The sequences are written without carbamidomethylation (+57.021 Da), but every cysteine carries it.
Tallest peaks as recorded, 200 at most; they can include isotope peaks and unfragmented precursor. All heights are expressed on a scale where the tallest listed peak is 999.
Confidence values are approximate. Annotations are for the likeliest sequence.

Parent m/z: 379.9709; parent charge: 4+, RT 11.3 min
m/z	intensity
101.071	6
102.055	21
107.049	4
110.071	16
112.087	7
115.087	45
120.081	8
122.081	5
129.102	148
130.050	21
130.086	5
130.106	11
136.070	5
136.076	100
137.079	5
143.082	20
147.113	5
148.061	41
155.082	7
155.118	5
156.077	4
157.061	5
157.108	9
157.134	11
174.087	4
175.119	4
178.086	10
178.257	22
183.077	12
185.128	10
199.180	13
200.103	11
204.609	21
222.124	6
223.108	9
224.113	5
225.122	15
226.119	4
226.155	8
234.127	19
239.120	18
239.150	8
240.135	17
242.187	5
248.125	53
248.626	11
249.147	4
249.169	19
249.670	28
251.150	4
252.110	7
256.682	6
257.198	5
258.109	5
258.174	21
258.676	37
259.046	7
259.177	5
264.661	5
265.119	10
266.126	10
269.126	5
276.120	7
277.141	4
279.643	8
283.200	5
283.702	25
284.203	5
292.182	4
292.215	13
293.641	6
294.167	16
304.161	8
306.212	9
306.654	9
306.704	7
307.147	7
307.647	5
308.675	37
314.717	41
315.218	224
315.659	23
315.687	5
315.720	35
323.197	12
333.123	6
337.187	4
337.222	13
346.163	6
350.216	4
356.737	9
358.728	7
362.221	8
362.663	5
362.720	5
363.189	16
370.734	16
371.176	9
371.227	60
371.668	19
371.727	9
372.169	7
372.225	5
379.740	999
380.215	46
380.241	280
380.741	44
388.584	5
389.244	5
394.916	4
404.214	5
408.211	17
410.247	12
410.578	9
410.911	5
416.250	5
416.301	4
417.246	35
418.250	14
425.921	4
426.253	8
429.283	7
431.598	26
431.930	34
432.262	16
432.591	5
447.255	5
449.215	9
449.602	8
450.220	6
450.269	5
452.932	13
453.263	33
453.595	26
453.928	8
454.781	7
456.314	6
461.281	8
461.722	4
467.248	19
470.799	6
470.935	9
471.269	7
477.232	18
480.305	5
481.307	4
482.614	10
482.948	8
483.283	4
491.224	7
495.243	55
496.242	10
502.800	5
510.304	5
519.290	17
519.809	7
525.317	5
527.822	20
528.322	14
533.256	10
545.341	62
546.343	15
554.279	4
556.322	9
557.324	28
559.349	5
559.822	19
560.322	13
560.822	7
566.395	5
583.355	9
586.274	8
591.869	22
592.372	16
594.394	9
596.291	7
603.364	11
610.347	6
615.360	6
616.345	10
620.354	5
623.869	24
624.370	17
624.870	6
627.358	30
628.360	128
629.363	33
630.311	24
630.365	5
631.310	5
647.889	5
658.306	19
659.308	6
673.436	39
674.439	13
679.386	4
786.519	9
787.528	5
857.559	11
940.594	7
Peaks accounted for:
m/z 148.061: y1 +E
m/z 304.161: y2 +R
m/z 417.246: y3 +I
m/z 545.341: y4 +K
m/z 673.436: y5 +K
m/z 337.222: y5(2+)
m/z 786.519: y6 +L
m/z 857.559: y7 +A
m/z 429.283: y7(2+)
m/z 502.800: y8(2+) +M(ox)
m/z 559.822: y9(2+) +N
m/z 623.869: y10(2+) +K
m/z 416.250: y10(3+)
m/z 482.614: y12(3+) +AQ
m/z 143.082: b2 +AA
m/z 130.050: y1-H2O
m/z 264.661: y4-NH3(2+)
m/z 940.594: y8-CH4SO
m/z 470.799: y8-CH4SO(2+)
m/z 527.822: y9-CH4SO(2+)
m/z 591.869: y10-CH4SO(2+)
m/z 615.360: y10-NH3(2+)
m/z 679.386: y11-NH3(2+)
m/z 115.087: a2
m/z 101.071: imm(Q)
m/z 102.055: imm(E)
m/z 112.087: imm(R-NH3)
m/z 418.250: y3+i
m/z 482.948: y12(3+)+i
m/z 483.283: y12(3+)+2i
m/z 528.322: y9-CH4SO(2+)+i
m/z 546.343: y4+i
m/z 560.322: y9(2+)+i
m/z 560.822: y9(2+)+2i
m/z 592.372: y10-CH4SO(2+)+i
m/z 624.370: y10(2+)+i
m/z 624.870: y10(2+)+2i
m/z 674.439: y5+i
m/z 787.528: y6+i
Ranking:
- AAQKNM(ox)ALKKIRE (confidence 0.99)
Formula: C64H117N21O19S | Theoretical neutral mass: 1515.8555 Da | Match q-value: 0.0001 | Taxon: Homo sapiens | Order not fixed by the main ion series: none

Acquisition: Source organism: Homo sapiens. The study examines how ACAD10 and ACAD11 metabolize 4-hydroxy fatty acids and how ACAD10 is internally cleaved during maturation. This dataset contains proteomic analysis of HA-tagged ACAD10 pulled down from HepG2 cells, used to map the internal cleavage site of ACAD10 by searching with trypsin or GluC (semi-specific) digestion settings. The sample: material: cell lysate affinity pull-down; extract: anti-HA pull-down. Proteins were subjected to digestion with Glu-C. Acquired on Orbitrap Fusion Lumos with HCD.